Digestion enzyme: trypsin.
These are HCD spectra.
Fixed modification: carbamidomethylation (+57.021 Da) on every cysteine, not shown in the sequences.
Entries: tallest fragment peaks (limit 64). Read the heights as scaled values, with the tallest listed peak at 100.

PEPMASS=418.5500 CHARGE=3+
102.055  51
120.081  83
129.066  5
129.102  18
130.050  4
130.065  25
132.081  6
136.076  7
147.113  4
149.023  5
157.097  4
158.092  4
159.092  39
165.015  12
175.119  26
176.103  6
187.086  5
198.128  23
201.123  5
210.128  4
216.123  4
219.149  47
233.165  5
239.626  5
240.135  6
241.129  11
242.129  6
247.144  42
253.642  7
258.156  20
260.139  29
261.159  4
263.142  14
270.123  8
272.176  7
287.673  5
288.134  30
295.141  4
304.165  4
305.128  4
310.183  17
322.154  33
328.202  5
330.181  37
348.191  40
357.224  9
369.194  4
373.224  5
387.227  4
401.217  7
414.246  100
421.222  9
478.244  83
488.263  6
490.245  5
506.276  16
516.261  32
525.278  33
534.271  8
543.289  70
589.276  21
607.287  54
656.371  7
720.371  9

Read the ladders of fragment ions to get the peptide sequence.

The precursor is at m/z 418.5500, its charge is 3+, and its neutral mass is 1252.628 Da.

y series from the C-terminal end, starting value H2O + H+ (19.018):
y1 175.119: +156.101 = R
y2 322.154: +147.035 = M(+15.99)
y3 421.222: +99.068 = V
y4 478.244: +57.022 = G
y5 607.287: +129.043 = E
y6 720.371: +113.084 = L/I
From: last y ion; to: whole peptide (MH+); difference: 533.26 = residues left unassigned

The b series goes from the N-terminus, and its starting value is a proton (1.007):
b2 247.144: +246.137 = a gap that could be F + V
b3 348.191: +101.047 = T
b4 534.271: +186.080 = W

From these steps alone: [246.137 Da]TWLEGVM(ox)R. Mass does not tell L from I, so L stands for either.

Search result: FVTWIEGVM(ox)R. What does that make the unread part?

FV accounts for the 246.137 gap (calc. 246.137).
The peptide's calculated mass is 1252.627 Da.

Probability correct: 0.99
What each peak is:
y1: 175.119
y2: 322.154
y3: 421.222
y4: 478.244
y4^2: 239.626
y5: 607.287
y6: 720.371
b2: 247.144
b3: 348.191
b4: 534.271
y1-17: 158.092
y2-64: 258.156
y2-17: 305.128
y3-64: 357.224
y4-64: 414.246
y5-64: 543.289
y5-18: 589.276
y5-18^2: 295.141
y6-64: 656.371
b3-18: 330.181
b4-18: 516.261
a2: 219.149
a4: 506.276
GV-28 internal: 129.102
GV internal: 157.097
VT internal: 201.123
TW-28 internal: 260.139
TW-18 internal: 270.123
TW internal: 288.134
TWI internal: 401.217
imm(E): 102.055
imm(F): 120.081
imm(W): 159.092